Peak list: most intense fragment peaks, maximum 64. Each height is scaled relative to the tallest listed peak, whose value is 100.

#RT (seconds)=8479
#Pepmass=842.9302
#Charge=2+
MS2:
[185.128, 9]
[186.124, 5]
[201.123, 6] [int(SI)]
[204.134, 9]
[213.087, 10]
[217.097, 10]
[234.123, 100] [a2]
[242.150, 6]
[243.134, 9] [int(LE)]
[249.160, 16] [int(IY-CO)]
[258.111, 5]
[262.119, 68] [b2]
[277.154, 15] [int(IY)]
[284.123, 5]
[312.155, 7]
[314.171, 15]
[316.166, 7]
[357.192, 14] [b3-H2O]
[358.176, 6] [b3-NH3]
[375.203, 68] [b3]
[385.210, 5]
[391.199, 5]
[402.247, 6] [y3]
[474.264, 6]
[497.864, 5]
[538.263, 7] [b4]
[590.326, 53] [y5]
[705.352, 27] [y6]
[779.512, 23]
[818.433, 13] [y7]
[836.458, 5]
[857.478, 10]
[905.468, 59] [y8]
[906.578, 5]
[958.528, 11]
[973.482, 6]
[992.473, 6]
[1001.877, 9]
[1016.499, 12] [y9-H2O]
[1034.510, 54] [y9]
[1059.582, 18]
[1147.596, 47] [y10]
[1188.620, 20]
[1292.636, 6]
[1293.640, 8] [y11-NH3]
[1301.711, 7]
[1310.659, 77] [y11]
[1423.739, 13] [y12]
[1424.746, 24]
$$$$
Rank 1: NFIYLESIDSTNLR
Est. probability: 99%
Also possible: n/a
Modifications: none
Monoisotopic mass: 1683.8468 Da
Protein: Bifunctional ligase/repressor BirA (birA, Q8KGB5)
Position in protein: 83-96
Protein's organism: Chlorobaculum tepidum
Measured neutral mass: 1683.846 Da
Order not fixed by the main ion series: N1-F2, S10-T11, N12-R14
Likely interfering peptide: ALEALETTGLAELAQR (2+), giving b2 185.128, b3 314.171, b4 385.210, y8 857.478, y9 958.528, y10 1059.582, y11 1188.620, y12 1301.711

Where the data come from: In terms of species, the sample is from Chlorobaculum tepidum TLS. Recorded for this sample: material: whole cell lysate; time: 20 hours post incubation. Protein cleavage by trypsin. Peptides were fragmented with HCD.